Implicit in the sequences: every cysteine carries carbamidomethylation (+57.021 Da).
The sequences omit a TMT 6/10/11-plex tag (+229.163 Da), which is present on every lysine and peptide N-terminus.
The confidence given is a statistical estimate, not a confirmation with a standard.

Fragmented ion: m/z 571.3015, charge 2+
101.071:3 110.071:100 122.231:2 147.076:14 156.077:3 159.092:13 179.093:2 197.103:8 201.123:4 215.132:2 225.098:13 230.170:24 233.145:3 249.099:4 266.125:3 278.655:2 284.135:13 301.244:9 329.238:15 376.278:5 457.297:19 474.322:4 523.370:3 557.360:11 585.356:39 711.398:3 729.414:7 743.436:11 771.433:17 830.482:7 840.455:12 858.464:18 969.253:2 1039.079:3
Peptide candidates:
- VQQWSHQ (99%)
Modifications: only the fixed ones | Theoretical neutral mass: 1140.5879 Da | Mass error: +0.5 ppm | Protein: Breakpoint cluster region protein (BCR, P11274) | Organism: Homo sapiens | Precursor neutral mass: 1140.588 Da
Peak annotations: 101.071 is imm. Q | 110.071 is imm. H | 147.076 is y1 | 159.092 is imm. W | 197.103 is int SH-CO | 225.098 is int SH | 230.170 is whole tag | 266.125 is y2-H2O | 284.135 is y2 | 301.244 is a1 | 329.238 is b1 | 457.297 is b2 | 557.360 is a3 | 585.356 is b3 | 743.436 is a4 | 771.433 is b4 | 840.455 is b5-H2O | 858.464 is b5

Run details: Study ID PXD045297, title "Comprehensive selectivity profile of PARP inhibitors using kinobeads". The origin of the sample is Homo sapiens. The sample: material: lysate mix of HEK293, K-562, HepG2 cells and placenta; method: kinobeads pull-down, TMT labelled. Proteins were proteolysed with trypsin.